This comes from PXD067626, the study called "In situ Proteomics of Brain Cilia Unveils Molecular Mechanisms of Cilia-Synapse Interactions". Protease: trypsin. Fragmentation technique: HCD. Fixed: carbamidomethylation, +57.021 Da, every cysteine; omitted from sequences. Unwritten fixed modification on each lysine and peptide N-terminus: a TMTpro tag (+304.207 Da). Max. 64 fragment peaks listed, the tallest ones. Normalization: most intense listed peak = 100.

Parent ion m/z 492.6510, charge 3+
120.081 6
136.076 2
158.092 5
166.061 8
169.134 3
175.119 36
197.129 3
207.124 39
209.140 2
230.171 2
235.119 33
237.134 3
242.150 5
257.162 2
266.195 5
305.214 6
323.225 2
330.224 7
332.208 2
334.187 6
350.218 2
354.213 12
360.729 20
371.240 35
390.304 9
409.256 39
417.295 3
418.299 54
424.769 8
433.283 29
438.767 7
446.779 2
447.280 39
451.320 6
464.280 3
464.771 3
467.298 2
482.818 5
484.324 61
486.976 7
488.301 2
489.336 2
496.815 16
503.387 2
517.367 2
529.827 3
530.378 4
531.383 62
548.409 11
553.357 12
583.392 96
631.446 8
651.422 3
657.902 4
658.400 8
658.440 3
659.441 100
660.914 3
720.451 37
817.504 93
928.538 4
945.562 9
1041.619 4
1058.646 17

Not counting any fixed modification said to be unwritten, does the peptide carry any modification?
No.

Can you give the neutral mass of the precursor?
Computed: 1474.931 Da. Method: (m/z − 1.00728) × 3.

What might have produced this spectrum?
ILQPHVIPVR
Match confidence: 99%

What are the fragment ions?
y1-NH3: 158.092
PV-CO internal: 169.134
y1: 175.119
PV internal: 197.129
PH-CO internal: 207.124
HV-CO internal: 209.140
PH internal: 235.119
HV internal: 237.134
LQ internal: 242.150
y2-NH3: 257.162
intact tag: 305.214
PHV internal: 334.187
HVI internal: 350.218
y3-NH3: 354.213
y6++: 360.729
y3: 371.240
a1: 390.304
y7++: 409.256
b1: 418.299
b5-NH3++: 438.767
b5++: 447.280
y8-NH3++: 464.771
y4-NH3: 467.298
y4: 484.324
precursor-NH3+++: 486.976
b6-NH3++: 488.301
b6++: 496.815
a2: 503.387
y9++: 529.827
b2: 531.383
b7++: 553.357
y5: 583.392
a3: 631.446
b9++: 651.422
b3: 659.441
y6: 720.451
y7: 817.504
y8-NH3: 928.538
y8: 945.562
y9-NH3: 1041.619
y9: 1058.646

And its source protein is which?
Intermembrane lipid transfer protein VPS13A (Vps13a, Q5H8C4), residues 2606 to 2615.